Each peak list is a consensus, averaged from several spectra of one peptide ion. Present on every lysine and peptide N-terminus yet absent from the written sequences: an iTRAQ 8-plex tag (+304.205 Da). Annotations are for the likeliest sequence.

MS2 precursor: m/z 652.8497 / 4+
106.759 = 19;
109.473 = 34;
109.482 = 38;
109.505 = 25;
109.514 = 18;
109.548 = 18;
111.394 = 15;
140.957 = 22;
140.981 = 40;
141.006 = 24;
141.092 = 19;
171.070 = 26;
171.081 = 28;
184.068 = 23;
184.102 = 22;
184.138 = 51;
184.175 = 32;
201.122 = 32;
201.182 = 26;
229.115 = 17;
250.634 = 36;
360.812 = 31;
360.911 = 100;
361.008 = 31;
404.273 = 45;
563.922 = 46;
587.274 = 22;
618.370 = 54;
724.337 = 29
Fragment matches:
y5: 587.27
y6: 724.34
b1: 404.27
b3: 618.37
Peptide: VVDLQEELDIDVLVHGEPER
Certainty: 0.60
Could also be: something else (0.40)

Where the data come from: The biological material was derived from Arabidopsis thaliana. Peptide fragmentation: HCD.